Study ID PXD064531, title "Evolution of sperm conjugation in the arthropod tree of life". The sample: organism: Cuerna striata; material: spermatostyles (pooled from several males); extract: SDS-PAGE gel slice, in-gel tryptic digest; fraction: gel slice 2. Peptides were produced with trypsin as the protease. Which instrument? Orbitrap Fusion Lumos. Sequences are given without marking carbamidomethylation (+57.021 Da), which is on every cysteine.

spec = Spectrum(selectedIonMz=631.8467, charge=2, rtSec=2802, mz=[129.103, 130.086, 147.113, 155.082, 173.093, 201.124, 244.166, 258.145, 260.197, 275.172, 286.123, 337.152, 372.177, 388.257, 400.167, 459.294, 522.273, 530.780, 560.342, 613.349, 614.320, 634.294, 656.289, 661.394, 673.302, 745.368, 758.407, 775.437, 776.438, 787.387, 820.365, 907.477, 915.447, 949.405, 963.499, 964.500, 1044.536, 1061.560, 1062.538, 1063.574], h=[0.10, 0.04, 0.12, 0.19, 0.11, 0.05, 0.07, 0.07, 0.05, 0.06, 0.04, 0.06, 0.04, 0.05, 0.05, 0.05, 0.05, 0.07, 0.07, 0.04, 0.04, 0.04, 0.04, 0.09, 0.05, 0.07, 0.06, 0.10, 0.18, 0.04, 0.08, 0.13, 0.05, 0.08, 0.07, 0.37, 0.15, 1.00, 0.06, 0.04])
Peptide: EKM[Oxidation]VADIAIQK picked at isotope +1 - 80%
Measured neutral mass: 1261.679 Da (M+1 peak)
Labelled peaks: [(129.103, "y1-H2O"), (130.086, "y1-NH3"), (147.113, "y1"), (258.145, "b2"), (275.172, "y2"), (388.257, "y3"), (459.294, "y4")]